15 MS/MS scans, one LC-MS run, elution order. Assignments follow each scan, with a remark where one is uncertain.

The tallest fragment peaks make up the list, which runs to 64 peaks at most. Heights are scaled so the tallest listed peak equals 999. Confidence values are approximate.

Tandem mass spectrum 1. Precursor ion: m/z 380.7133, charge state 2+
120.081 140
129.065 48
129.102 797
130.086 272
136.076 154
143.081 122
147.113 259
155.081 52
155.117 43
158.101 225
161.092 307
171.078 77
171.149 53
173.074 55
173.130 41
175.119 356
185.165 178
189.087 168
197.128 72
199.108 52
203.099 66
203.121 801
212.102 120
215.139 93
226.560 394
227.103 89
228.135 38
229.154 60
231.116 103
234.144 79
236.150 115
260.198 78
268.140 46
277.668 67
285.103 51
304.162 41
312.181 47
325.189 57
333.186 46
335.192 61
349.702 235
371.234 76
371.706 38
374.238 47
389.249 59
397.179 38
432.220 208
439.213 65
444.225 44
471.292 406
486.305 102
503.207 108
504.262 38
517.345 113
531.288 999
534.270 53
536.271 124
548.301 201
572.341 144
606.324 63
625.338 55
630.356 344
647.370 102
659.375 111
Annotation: y1-H2O = 129.102, y1-NH3 = 130.086, y1 = 147.113, a2 = 161.092, b2-H2O = 171.078, b2 = 189.087, y4^2+ = 236.150, y2 = 260.198, y5-H2O^2+ = 277.668, int PNL = 325.189, parent-H2O^2+ = 371.706, y3 = 374.238, y4 = 471.292, y5 = 572.341, y6 = 659.375
Call: TSTPNLK, probability 99%
Mass error: -0.8 ppm
Backbone bonds with an ion: 6 of 6
Order taken from the database: none

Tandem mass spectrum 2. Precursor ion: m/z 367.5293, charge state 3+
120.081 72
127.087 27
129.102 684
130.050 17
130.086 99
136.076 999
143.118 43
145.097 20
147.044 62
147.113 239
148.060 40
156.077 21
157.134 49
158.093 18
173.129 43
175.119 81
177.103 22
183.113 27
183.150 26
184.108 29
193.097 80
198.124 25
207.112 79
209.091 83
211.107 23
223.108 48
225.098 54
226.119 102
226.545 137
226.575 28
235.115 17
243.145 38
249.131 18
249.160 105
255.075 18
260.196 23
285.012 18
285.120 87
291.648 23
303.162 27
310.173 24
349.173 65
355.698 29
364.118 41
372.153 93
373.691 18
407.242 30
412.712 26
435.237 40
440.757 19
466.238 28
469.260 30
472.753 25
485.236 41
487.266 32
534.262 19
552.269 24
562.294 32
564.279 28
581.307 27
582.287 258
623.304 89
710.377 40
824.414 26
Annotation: y1-H2O = 130.050, imm. Y = 136.076, y1 = 148.060, a2 = 249.160, y2 = 285.120, y5^2+ = 291.648, y6^2+ = 355.698, y3 = 372.153, y7^2+ = 412.712, int PLSH = 435.237, y8^2+ = 469.260, y4 = 485.236, y5-H2O = 564.279, y5 = 582.287, y6 = 710.377, y7 = 824.414
Call: YLNKPLSHE, probability 99%
Mass error: -0.1 ppm
Backbone bonds with an ion: 8 of 8
Order taken from the database: none

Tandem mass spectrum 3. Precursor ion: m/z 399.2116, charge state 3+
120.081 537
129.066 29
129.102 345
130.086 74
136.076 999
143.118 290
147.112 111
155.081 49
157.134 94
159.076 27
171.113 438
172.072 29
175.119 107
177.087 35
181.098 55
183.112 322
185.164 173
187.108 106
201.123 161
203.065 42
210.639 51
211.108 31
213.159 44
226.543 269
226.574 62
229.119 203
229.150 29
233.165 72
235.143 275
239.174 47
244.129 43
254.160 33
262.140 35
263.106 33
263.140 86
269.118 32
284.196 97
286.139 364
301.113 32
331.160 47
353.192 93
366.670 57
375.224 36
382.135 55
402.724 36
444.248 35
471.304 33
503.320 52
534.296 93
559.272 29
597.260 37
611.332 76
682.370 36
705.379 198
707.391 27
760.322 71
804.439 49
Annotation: y1-H2O = 129.102, y1-NH3 = 130.086, imm. Y = 136.076, y1 = 147.112, a2 = 201.123, b2-H2O = 211.108, b2 = 229.119, y2-H2O = 244.129, y2 = 262.140, int SDK = 331.160, y6^2+ = 353.192, y3 = 375.224, y7^2+ = 402.724, int SDKI = 444.248, y4 = 503.320, y6 = 705.379, y7 = 804.439
Call: EVYVSDKIDK, probability 99%
Mass error: -0.2 ppm
Backbone bonds with an ion: 7 of 9
Order taken from the database: E1-V2, S5-D6

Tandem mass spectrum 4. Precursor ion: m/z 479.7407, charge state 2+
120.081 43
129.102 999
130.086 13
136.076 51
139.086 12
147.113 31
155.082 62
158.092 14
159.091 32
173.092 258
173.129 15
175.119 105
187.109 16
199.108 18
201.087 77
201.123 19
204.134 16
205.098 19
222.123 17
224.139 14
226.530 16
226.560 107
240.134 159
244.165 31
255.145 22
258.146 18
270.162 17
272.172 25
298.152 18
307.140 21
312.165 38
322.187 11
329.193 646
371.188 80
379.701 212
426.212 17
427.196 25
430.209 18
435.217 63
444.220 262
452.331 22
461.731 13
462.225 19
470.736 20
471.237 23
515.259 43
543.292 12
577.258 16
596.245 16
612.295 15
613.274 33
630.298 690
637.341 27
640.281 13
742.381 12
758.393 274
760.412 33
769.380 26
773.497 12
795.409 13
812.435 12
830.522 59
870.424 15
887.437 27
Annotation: int GP = 155.082, y1-NH3 = 158.092, imm. W = 159.091, a2 = 173.092, y1 = 175.119, b2 = 201.087, int EK-H2O = 240.134, y2-NH3 = 255.145, int EK = 258.146, y2 = 272.172, y3-NH3 = 312.165, y3 = 329.193, y6-NH3^2+ = 371.188, y6^2+ = 379.701, y4-H2O = 426.212, y4-NH3 = 427.196, int KWD = 430.209, y7-H2O^2+ = 435.217, y4 = 444.220, parent-H2O^2+ = 470.736, parent-H2O^2+ iso1 = 471.237, b4 = 515.259, y5-H2O = 612.295, y6 = 758.393, y7 = 887.437
Call: AEKWDGPR, probability 99%
Mass error: +0.0 ppm
Backbone bonds with an ion: 6 of 7
Order taken from the database: K3-W4

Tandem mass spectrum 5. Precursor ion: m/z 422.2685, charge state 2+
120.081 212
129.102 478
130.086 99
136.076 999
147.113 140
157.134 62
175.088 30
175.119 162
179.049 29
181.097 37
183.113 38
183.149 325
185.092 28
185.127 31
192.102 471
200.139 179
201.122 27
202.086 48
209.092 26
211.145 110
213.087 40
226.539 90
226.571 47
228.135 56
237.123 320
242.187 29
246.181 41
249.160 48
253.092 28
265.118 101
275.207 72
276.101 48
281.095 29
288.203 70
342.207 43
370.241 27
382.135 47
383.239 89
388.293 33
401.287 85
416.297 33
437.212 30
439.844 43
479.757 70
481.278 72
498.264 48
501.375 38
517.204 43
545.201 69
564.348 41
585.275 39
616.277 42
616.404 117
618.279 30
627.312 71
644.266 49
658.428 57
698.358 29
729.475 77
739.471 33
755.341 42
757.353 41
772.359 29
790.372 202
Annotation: y1-H2O = 129.102, y1-NH3 = 130.086, y1 = 147.113, a2 = 200.139, b2 = 228.135, y2 = 275.207, y3 = 388.293, y4 = 501.375, y5 = 616.404, y6 = 729.475
Call: NLDLLKK, probability 90%
Mass error: -0.1 ppm
Backbone bonds with an ion: 6 of 6
Order taken from the database: none

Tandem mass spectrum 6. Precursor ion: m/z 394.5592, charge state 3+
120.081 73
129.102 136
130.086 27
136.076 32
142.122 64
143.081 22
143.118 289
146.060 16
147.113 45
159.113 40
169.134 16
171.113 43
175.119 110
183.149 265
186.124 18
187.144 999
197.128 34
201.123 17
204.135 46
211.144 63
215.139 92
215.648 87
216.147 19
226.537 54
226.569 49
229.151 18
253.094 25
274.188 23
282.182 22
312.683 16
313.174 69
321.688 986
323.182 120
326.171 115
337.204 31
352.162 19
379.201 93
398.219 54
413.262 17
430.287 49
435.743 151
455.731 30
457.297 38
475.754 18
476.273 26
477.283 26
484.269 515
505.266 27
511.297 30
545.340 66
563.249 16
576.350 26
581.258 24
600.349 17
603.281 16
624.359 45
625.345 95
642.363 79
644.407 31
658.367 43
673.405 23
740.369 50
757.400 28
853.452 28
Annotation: y1 = 175.119, int IP-CO = 183.149, a2 = 187.144, b2-H2O = 197.128, int IP = 211.144, b2 = 215.139, y3^2+ = 215.648, y2 = 274.188, y5-H2O^2+ = 312.683, y5-NH3^2+ = 313.174, y5^2+ = 321.688, y8^3+ = 323.182, int PID = 326.171, y6^2+ = 379.201, y3-NH3 = 413.262, y3 = 430.287, y7^2+ = 435.743, y8-NH3^2+ = 475.754, y8^2+ = 484.269, y5-H2O = 624.359, y5-NH3 = 625.345, y5 = 642.363, y6-NH3 = 740.369, y6 = 757.400, y7-NH3 = 853.452
Call: TIPIDPDRVR, probability 99%
Mass error: -0.5 ppm
Backbone bonds with an ion: 7 of 9
Order taken from the database: T1-I2, P6-D7

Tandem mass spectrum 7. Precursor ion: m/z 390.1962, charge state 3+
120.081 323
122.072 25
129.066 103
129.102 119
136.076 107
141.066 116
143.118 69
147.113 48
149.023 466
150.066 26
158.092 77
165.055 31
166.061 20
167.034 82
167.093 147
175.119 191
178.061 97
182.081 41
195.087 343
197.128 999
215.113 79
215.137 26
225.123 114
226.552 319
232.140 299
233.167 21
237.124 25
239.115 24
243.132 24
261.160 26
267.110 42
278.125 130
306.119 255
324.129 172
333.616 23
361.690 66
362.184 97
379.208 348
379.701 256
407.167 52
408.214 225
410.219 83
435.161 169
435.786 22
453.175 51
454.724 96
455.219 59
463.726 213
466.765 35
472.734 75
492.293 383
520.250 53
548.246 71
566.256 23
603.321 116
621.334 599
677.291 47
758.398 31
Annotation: imm. F = 120.081, y1-NH3 = 158.092, int GH-CO = 167.093, y1 = 175.119, int GH = 195.087, y2-NH3 = 215.113, a2 = 215.137, b2-H2O = 225.123, y2 = 232.140, int HE-CO = 239.115, b2 = 243.132, int LF = 261.160, int HE = 267.110, int E(-h2o)GH = 306.119, int GHE = 324.129, y3-NH3 = 362.184, y3 = 379.208, y6^2+ = 379.701, y7^2+ = 408.214, int E(-h2o)GHE = 435.161, y8-H2O^2+ = 454.724, y8-NH3^2+ = 455.219, y8^2+ = 463.726, y4 = 492.293, a5 = 520.250, b5 = 548.246, y5-H2O = 603.321, y5 = 621.334, b6 = 677.291, y6 = 758.398
Call: ELE(-h2o)GHELFGR, probability 75%; alternatively E(-h2o)LEGHELFGR, probability 15%
These differ only in where the modification sits.

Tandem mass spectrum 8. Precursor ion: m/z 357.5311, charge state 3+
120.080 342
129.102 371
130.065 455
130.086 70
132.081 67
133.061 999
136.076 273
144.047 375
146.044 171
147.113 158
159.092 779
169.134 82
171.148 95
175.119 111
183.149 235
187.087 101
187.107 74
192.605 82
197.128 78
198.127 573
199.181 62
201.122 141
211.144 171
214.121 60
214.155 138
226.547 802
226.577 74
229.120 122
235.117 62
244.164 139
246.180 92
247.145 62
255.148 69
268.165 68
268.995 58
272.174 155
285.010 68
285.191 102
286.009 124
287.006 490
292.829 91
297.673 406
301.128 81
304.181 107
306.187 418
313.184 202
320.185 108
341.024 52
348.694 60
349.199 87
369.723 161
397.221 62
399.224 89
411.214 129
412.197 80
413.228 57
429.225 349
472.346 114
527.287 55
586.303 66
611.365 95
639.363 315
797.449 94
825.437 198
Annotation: y1 = 133.061, imm. Y = 136.076, imm. W = 159.092, y2-NH3 = 229.120, b5^2+ = 320.185, b3-H2O = 411.214, b3-NH3 = 412.197, b6^2+ = 413.228, b3 = 429.225, a5 = 611.365, b5 = 639.363, a6 = 797.449, b6 = 825.437
Call: KYHPIWLN, probability 95%
Mass error: +0.5 ppm
Backbone bonds with an ion: 4 of 7
Order taken from the database: K1-H3, P4-I5

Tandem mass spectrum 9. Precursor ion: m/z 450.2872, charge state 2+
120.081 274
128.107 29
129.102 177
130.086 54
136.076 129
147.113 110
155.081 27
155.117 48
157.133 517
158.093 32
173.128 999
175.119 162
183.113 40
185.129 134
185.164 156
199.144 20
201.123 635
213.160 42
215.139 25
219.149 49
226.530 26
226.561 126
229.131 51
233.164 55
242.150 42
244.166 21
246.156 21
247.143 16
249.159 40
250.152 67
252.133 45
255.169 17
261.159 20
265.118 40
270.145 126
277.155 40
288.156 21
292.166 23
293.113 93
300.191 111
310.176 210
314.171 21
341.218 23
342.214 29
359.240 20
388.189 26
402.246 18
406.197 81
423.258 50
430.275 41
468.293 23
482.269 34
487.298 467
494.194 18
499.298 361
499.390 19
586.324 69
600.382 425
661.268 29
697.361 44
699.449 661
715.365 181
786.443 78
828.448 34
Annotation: int AI-CO = 157.133, y1-NH3 = 158.093, a2 = 173.128, y1 = 175.119, b2-H2O = 183.113, int AI = 185.129, int VL-CO = 185.164, int VV = 199.144, b2 = 201.123, int VL = 213.160, y2-NH3 = 229.131, int LGA = 242.150, y2 = 246.156, b3 = 300.191, int VLGA = 341.218, y3-NH3 = 342.214, y3 = 359.240, y4 = 430.275, y5 = 487.298, y6 = 600.382, y7 = 699.449
Call: TVVLGAIAR, probability 99%
Mass error: -0.2 ppm
Backbone bonds with an ion: 7 of 8
Order taken from the database: T1-V2

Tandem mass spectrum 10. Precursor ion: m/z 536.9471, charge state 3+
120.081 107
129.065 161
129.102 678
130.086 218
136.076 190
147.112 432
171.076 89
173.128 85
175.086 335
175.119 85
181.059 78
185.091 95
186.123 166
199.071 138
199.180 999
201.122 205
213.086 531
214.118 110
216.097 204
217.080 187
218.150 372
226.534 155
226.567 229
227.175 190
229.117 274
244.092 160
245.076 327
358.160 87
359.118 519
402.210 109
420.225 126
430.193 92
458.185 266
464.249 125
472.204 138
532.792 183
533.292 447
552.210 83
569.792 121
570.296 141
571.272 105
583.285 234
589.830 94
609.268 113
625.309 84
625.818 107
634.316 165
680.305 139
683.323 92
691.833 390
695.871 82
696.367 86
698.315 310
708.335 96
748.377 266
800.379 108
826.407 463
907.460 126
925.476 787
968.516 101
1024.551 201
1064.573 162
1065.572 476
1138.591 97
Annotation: y1-H2O = 129.102, y1-NH3 = 130.086, imm. Y = 136.076, y1 = 147.112, int NV-CO = 186.123, a2 = 199.180, y2-NH3 = 201.122, int NV = 214.118, int EN-CO = 216.097, int DE-CO = 217.080, y2 = 218.150, b2 = 227.175, int LD = 229.117, int EN = 244.092, int DE = 245.076, int LDE = 358.160, int DEN = 359.118, y3 = 420.225, int DENV = 458.185, int LDEN = 472.204, int DYW(ox)A = 552.210, y9^2+ = 569.792, y9^2+ iso1 = 570.296, y4 = 583.285, int KDYW(ox) = 609.268, y10-H2O^2+ = 625.309, y10^2+ = 634.316, y5-H2O = 680.305, y11-NH3^2+ = 683.323, y11^2+ = 691.833, y5 = 698.315, y12^2+ = 748.377, y6 = 826.407, y7-H2O = 907.460, y7 = 925.476, y8 = 1024.551, y9 = 1138.591
Call: ILDENVVKDYW(ox)AK, probability 90%
Mass error: -0.0 ppm
Backbone bonds with an ion: 12 of 12
Order taken from the database: none

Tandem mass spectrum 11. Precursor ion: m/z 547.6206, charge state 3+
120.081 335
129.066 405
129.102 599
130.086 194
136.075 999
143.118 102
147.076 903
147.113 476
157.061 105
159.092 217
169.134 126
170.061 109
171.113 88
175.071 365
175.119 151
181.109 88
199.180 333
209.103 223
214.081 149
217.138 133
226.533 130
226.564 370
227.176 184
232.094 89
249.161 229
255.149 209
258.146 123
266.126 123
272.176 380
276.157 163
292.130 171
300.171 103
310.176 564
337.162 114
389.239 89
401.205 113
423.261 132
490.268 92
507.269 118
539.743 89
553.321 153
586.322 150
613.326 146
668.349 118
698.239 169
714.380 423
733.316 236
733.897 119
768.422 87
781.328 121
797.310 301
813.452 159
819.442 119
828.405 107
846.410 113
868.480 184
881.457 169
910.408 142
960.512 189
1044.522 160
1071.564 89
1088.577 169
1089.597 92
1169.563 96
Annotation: imm. F = 120.081, int GA = 129.066, y1-H2O = 129.102, y1-NH3 = 130.086, imm. Y = 136.075, int GL-CO = 143.118, a2 = 147.076, y1 = 147.113, b2-H2O = 157.061, int GL = 171.113, b2 = 175.071, int AH-CO = 181.109, int AH = 209.103, b3-H2O = 214.081, b3 = 232.094, int SGL = 258.146, int HQ = 266.126, int GAY = 292.130, y2 = 310.176, int AHQ = 337.162, y3 = 423.261, y4 = 586.322, y10^2+ = 613.326, y6 = 714.380, y13^2+ = 733.897, y7 = 813.452, b8 = 828.405, y8 = 960.512, y9-NH3 = 1071.564, y9 = 1088.577
Call: SSGLAHQFVGAYIYK, probability 99%
Mass error: +2.5 ppm
Backbone bonds with an ion: 11 of 14
Order taken from the database: L4-A5, G10-A11

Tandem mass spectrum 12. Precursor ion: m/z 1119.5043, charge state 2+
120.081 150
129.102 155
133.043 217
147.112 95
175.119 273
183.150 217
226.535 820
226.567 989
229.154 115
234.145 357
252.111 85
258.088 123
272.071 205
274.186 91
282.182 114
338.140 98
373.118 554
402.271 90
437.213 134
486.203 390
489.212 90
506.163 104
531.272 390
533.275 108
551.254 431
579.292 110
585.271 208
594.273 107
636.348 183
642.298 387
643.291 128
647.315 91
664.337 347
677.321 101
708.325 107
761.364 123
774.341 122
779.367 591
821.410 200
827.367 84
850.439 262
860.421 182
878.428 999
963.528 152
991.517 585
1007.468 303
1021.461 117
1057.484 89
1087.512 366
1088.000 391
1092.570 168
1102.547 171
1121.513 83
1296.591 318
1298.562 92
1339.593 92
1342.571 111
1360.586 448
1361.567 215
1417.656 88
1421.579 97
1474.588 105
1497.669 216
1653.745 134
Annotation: imm. F = 120.081, y1-H2O = 129.102, y1 = 147.112, y2 = 234.145, b4 = 373.118, b5 = 486.203, b6 = 585.271, y6 = 594.273, b7 = 642.298, y16^2+ = 827.367, b9-H2O = 860.421, b9 = 878.428, y13-CH4SO = 1296.591, y13-H2O = 1342.571, y13 = 1360.586, y16 = 1653.745
Call: C(pyrocam)TGALVGVHPFGGFNM(ox)SGTDSK, probability 35%

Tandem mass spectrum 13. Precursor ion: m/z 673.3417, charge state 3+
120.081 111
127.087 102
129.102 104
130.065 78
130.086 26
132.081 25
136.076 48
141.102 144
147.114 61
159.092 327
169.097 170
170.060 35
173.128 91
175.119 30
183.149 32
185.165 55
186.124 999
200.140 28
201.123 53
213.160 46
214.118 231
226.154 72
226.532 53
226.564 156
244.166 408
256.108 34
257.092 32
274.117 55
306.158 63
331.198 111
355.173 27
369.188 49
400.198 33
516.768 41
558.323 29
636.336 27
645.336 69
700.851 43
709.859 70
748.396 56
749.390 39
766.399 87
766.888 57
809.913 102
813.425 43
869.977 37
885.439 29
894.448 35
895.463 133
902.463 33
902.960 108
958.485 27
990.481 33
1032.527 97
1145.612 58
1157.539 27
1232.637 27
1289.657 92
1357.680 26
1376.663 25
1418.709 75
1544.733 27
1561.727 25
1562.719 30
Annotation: imm. F = 120.081, y1-H2O = 129.102, y1-NH3 = 130.086, y1 = 147.114, imm. W = 159.092, int SI-CO = 173.128, a2 = 186.124, int SI = 201.123, b2 = 214.118, y2-H2O = 226.154, y2 = 244.166, int WS-H2O = 256.108, int WS = 274.117, y3 = 331.198, b3 = 400.198, y8^2+ = 516.768, y5 = 558.323, y11-H2O^2+ = 636.336, y11^2+ = 645.336, y12-H2O^2+ = 700.851, y12^2+ = 709.859, y6 = 748.396, y13^2+ = 766.399, y14^2+ = 809.913, y15-NH3^2+ = 894.448, y7 = 895.463, y15^2+ = 902.960, y8 = 1032.527, y9 = 1145.612, y10 = 1232.637, y11 = 1289.657, y12 = 1418.709
Call: NVWSIEGSLHFW(kyn)NLSPK, probability 90%
Mass error: -1.2 ppm
Backbone bonds with an ion: 14 of 16
Order taken from the database: N1-V2, N13-L14

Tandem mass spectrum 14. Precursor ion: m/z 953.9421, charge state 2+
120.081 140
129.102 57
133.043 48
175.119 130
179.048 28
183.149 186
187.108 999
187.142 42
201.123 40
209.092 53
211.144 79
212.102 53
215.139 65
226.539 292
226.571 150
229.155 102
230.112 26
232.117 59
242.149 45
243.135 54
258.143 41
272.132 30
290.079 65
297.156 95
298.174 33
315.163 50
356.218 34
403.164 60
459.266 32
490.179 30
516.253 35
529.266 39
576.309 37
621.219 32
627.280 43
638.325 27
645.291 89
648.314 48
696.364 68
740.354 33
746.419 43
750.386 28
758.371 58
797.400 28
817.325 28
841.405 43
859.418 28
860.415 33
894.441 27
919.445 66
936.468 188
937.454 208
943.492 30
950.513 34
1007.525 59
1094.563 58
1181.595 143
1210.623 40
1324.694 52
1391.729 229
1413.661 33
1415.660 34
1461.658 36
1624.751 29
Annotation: imm. C(cam) = 133.043, y2 = 187.108, a2 = 215.139, b2 = 243.135, y3-H2O = 297.156, y3 = 315.163, b3 = 356.218, int LC(cam)E = 403.164, b4 = 516.253, b5-H2O = 627.280, b5 = 645.291, b6-H2O = 740.354, b6 = 758.371, b7-H2O = 841.405, b7 = 859.418
Call: ELLC(cam)EITGTDDMTLQPA, probability 99%
Mass error: -0.2 ppm
Backbone bonds with an ion: 8 of 16
Order taken from the database: E1-L2, G8-L14, P16-A17

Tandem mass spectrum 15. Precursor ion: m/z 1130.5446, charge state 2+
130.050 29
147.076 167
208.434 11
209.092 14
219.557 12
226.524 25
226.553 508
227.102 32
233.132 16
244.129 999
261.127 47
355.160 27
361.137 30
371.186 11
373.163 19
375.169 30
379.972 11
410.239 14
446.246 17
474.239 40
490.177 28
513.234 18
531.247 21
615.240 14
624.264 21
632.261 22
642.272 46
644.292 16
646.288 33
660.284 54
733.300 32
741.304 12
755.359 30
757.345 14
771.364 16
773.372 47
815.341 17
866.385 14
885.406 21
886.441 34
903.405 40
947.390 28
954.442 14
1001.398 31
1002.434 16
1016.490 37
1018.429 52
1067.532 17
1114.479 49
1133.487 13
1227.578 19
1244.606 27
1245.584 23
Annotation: y1-NH3 = 130.050, y1 = 147.076, y2-NH3 = 227.102, a2 = 233.132, y2 = 244.129, b2 = 261.127, y3-H2O = 355.160, int TGSD = 361.137, b3 = 375.169, b4-CH4SO = 410.239, a4 = 446.246, b4 = 474.239, b6 = 646.288, y7 = 733.300, b7-NH3 = 815.341, y9 = 903.405, b8 = 947.390, b9-NH3 = 1001.398, y10 = 1016.490, b9 = 1018.429, b10-NH3 = 1114.479, b11-NH3 = 1227.578, b11 = 1244.606
Call: M(ox)LNVGDWDAIIIGLTGSDEPQ, probability 99%
Mass error: +0.8 ppm
Backbone bonds with an ion: 11 of 20
Order taken from the database: M1-L2, G5-D6, W7-D8, G13-L14, T15-E19

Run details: Material from Fervidobacterium pennivorans DSM 9078 was analysed. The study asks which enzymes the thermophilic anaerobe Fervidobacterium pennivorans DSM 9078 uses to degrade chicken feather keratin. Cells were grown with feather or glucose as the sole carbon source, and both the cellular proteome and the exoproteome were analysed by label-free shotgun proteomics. Sample conditions: strain: DSM 9078; genome: CP003260. The enzyme used for digestion was trypsin. Mass spectrometer used: Orbitrap Exploris 480.